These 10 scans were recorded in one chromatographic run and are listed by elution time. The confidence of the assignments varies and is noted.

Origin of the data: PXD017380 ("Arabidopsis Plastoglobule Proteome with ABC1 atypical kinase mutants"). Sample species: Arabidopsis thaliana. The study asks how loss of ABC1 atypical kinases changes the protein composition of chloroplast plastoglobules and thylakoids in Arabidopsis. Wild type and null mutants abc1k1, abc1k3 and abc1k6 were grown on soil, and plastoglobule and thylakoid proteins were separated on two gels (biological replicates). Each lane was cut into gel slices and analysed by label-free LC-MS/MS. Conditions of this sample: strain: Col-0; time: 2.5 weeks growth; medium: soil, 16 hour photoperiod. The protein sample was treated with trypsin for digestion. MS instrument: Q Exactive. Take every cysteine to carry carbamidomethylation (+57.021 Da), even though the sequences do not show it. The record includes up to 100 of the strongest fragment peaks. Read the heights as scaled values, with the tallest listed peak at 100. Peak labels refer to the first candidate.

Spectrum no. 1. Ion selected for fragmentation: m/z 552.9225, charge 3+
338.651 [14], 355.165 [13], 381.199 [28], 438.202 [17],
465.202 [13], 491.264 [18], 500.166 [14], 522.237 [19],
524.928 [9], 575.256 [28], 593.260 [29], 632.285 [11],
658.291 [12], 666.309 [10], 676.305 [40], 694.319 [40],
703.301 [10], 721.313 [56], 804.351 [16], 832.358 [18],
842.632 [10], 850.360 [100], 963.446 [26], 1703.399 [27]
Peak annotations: 338.65 b7-H2O++; 355.17 internal PEGA; 465.20 b4; 491.26 y4; 522.24 b5; 575.26 b6-H2O; 593.26 b6; 676.31 b7-H2O; 694.32 b7; 703.30 y6-H2O; 721.31 y6; 832.36 y7-H2O; 850.36 y7; 963.45 y8
Best hit: HTPEGATLES[+27.9949]DWSAK
Assignment confidence: strong, 85%
Bond coverage: 7 of 14
Observed mass: 1655.746 Da

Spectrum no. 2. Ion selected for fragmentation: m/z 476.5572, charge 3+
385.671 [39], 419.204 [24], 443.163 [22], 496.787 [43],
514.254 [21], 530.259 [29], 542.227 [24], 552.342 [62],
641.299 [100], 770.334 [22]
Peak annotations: 385.67 b6++; 443.16 b3; 530.26 y4; 542.23 b4; 641.30 b5; 770.33 b6
Best hit: FRDVVEQYYGK with an aluminium ion in place of three protons (+23.958 Da); the site is not settled
Assignment confidence: strong, 90%
Observed mass: 1426.650 Da

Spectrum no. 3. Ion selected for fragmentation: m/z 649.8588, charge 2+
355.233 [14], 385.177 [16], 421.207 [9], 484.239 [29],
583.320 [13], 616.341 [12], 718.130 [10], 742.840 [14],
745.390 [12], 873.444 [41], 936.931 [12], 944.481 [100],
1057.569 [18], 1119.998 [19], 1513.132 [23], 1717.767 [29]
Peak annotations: 355.23 b4; 616.34 y6; 745.39 y7; 873.44 y8; 944.48 y9; 1057.57 y10
Best hit: AGIIAQEVAGDVR
Assignment confidence: strong, 90%
Bond coverage: 5 of 12
Protein match: Elongation factor 2 (LOS1, Q9ASR1)
Taxon: Arabidopsis thaliana
Observed mass: 1297.703 Da

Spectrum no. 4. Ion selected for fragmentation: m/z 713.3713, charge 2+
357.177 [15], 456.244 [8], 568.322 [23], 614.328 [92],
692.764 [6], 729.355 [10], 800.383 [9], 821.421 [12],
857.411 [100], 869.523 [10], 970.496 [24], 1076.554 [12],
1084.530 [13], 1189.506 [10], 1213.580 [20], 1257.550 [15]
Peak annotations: 357.18 internal LEN; 456.24 b4; 614.33 y5; 729.36 y6; 800.38 y7; 857.41 y8; 970.50 y9; 1084.53 y10; 1213.58 y11
Best hit: VLENLGADPS[+27.9949]NIR
Assignment confidence: strong, 85%
Bond coverage: 7 of 12
Observed mass: 1424.728 Da

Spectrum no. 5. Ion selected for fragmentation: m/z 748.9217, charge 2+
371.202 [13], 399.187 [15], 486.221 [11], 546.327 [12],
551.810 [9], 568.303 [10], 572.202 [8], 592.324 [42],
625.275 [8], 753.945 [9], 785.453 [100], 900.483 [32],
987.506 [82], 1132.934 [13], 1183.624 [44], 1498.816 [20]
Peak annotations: 399.19 internal PVSD; 546.33 y5; 592.32 y12++; 785.45 y8; 900.48 y9; 987.51 y10; 1183.62 y12
Best hit: ILSPVSDPAASIAQK
Assignment confidence: strong, 90%
Bond coverage: 5 of 14
Observed mass: 1495.829 Da

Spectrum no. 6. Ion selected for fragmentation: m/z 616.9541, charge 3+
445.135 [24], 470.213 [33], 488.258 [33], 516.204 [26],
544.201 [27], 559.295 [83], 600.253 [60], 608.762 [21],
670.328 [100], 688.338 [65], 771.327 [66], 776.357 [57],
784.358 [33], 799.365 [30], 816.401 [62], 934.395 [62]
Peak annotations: 488.26 y4; 516.20 a4; 544.20 b4; 559.30 y5; 670.33 y6-H2O; 688.34 y6; 771.33 b6; 799.37 y7-NH3; 816.40 y7; 934.40 b7
Best hit: VYQELNYVQEAQNAR + an aluminium ion in place of three protons (+23.958 Da) (site open)
Assignment confidence: strong, 90%
Observed mass: 1847.840 Da

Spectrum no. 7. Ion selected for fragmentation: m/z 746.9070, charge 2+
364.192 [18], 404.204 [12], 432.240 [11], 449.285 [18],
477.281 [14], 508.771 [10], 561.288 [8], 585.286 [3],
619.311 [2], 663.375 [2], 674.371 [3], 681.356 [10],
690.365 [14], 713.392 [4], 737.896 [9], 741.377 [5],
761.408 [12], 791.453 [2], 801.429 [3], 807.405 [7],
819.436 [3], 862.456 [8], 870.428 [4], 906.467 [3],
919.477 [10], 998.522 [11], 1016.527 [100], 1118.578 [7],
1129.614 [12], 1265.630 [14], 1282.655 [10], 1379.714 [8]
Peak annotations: 364.19 b3; 432.24 y4; 449.29 a4; 477.28 b4; 508.77 y10++; 561.29 y5; 585.29 internal PGTSIE; 674.37 y6; 681.36 y13-H2O++; 690.37 y13++; 737.90 precursor-H2O++; 761.41 y7; 801.43 b8-H2O; 819.44 b8; 862.46 y8; 919.48 y9; 998.52 y10-H2O; 1016.53 y10; 1118.58 b11; 1129.61 y11; 1265.63 y12-NH3; 1282.66 y12; 1379.71 y13
Best hit: LPH[+15.9949]LPGTSIEGVEK
Assignment confidence: moderate, 70%
Observed mass: 1491.799 Da

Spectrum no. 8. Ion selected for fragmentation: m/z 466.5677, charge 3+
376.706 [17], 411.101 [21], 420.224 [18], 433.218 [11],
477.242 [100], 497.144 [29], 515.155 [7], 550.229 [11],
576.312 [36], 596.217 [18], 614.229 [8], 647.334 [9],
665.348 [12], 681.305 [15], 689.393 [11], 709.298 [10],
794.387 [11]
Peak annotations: 420.22 y4; 477.24 y5; 497.14 b4; 576.31 y6; 596.22 b5; 681.31 a6; 689.39 y7; 709.30 b6
Best hit: DIDEVILVGGSTR with an aluminium ion in place of three protons (+23.958 Da); the site is not settled
Assignment confidence: strong, 90%
Observed mass: 1396.681 Da

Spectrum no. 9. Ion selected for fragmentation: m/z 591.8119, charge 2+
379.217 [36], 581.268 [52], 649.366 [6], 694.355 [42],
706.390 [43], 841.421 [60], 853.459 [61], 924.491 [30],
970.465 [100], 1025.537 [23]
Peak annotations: 581.27 y5; 694.36 y6; 841.42 y7; 970.47 y8
Best hit: VLEFISDFGR
Assignment confidence: strong, 90%
Bond coverage: 4 of 9
Observed mass: 1181.609 Da

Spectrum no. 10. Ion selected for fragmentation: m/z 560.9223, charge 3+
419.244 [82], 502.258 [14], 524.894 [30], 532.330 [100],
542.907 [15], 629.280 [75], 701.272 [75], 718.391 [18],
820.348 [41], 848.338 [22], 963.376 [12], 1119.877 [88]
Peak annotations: 419.24 y3; 532.33 y4; 701.27 b6; 718.39 y6; 820.35 a7; 848.34 b7; 963.38 b8
Best hit: VFISDDFDGELFPR with an aluminium ion in place of three protons (+23.958 Da); the site is not settled
Assignment confidence: weak, 40%
Observed mass: 1679.745 Da